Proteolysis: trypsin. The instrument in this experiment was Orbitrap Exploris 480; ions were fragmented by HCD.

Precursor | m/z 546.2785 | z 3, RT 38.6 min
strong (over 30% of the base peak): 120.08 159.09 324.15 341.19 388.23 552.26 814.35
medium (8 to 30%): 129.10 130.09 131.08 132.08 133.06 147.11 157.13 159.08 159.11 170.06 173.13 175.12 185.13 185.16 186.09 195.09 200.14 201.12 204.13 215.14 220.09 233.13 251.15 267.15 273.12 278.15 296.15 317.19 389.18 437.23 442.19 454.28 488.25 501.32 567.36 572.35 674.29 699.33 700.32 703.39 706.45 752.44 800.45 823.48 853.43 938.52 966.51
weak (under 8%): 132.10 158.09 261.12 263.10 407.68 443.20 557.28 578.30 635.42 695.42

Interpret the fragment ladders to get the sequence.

Precursor record: m/z 546.2785 | charge 3+ | neutral mass 1635.814 Da.

From the C-terminus, the y series, with water plus one proton (19.018) as its origin:
y1 147.11: +128.09 = K
y2 204.13: +57.02 = G
y3 341.19: +137.06 = H
y4 454.28: +113.09 = L/I
y5 567.36: +113.08 = L/I
y6 695.42: +128.06 = Q
y7 752.44: +57.02 = G
y8 823.48: +71.04 = A
y9 938.52: +115.04 = D
How far from the last y ion to MH+? 698.30 = a gap (residues unknown)

Take a proton (1.007) as the start and read the b series from the N-terminus:
b2 324.15: +323.14 = a gap consistent with H + W
b3 437.23: +113.08 = L/I
b4 552.26: +115.03 = D
b5 699.33: +147.07 = F
b6 814.35: +115.02 = D

Result: [323.14 Da]LDFDAGQLLHGK, incomplete where a mass is shown. Leu and Ile weigh the same, so both are written L.

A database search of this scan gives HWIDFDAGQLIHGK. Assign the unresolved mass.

The gap of 323.14 is HW, calculated 323.138.
Total: 1635.816 Da calculated, 1635.814 Da from the precursor.

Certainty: secure, 99%
Marked peaks:
* 120.08 = immonium F
* 129.10 = y1-H2O
* 130.09 = y1-NH3
* 147.11 = y1
* 158.09 = GQ-CO internal
* 159.09 = immonium W
* 186.09 = GQ internal
* 195.09 = HG internal
* 204.13 = y2
* 251.15 = IH internal
* 263.10 = DF internal
* 296.15 = a2
* 324.15 = b2
* 341.19 = y3
* 407.68 = b6^2+
* 437.23 = b3
* 443.20 = b7^2+
* 454.28 = y4
* 552.26 = b4
* 567.36 = y5
* 695.42 = y6
* 699.33 = b5
* 752.44 = y7
* 814.35 = b6
* 823.48 = y8
* 938.52 = y9
Probably co-isolated: WSLVGEHNMHNGLMAIAAAR (4+, m/z 545.27): y1 175.12, y3 317.19, y4 388.23, y5 501.32, y6 572.35